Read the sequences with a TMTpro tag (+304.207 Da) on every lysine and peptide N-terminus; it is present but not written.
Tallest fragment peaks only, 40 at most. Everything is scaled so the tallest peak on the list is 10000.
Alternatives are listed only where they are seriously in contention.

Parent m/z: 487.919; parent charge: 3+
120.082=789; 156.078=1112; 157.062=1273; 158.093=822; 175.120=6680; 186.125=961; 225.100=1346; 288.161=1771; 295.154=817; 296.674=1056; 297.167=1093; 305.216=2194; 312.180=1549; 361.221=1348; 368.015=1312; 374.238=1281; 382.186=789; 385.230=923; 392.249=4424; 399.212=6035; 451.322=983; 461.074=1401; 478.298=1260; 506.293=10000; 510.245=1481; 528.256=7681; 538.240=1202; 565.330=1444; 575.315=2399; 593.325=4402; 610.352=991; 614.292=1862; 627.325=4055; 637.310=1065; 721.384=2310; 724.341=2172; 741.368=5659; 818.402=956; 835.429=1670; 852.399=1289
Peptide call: SNSQNVESHR, 99%
Matched intensity: 78%
Backbone bonds with an ion: 9 of 9
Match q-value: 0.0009
Measured neutral mass: 1460.735 Da
What each peak is:
120.082=789 = unassigned; 156.078=1112 = unassigned; 157.062=1273 = unassigned; 158.093=822 = y(1)-NH3+; 175.120=6680 = y(1)+; 186.125=961 = unassigned; 225.100=1346 = int. SH; 288.161=1771 = unassigned; 295.154=817 = y(2)-NH3+; 296.674=1056 = unassigned; 297.167=1093 = unassigned; 305.216=2194 = cleaved tag; 312.180=1549 = y(2)+; 361.221=1348 = unassigned; 368.015=1312 = unassigned; 374.238=1281 = unassigned; 382.186=789 = y(3)-NH3+; 385.230=923 = unassigned; 392.249=4424 = b(1)+; 399.212=6035 = y(3)+; 451.322=983 = unassigned; 461.074=1401 = unassigned; 478.298=1260 = a(2)+; 506.293=10000 = b(2)+; 510.245=1481 = y(4)-H2O+; 528.256=7681 = y(4)+; 538.240=1202 = unassigned; 565.330=1444 = a(3)+; 575.315=2399 = b(3)-H2O+; 593.325=4402 = b(3)+; 610.352=991 = unassigned; 614.292=1862 = unassigned; 627.325=4055 = y(5)+; 637.310=1065 = unassigned; 721.384=2310 = b(4)+; 724.341=2172 = y(6)-NH3+; 741.368=5659 = y(6)+; 818.402=956 = b(5)-NH3+; 835.429=1670 = b(5)+; 852.399=1289 = y(7)-NH3+

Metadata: The sample material stems from Mus musculus. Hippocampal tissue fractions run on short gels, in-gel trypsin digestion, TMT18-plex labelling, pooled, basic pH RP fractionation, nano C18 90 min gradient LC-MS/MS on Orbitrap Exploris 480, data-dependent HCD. Experimental condition: run type: fraction series; material: hippocampus; fraction: 20. Peptides were produced with trypsin as the protease. MS/MS on Orbitrap Exploris 480, fragmentation by HCD.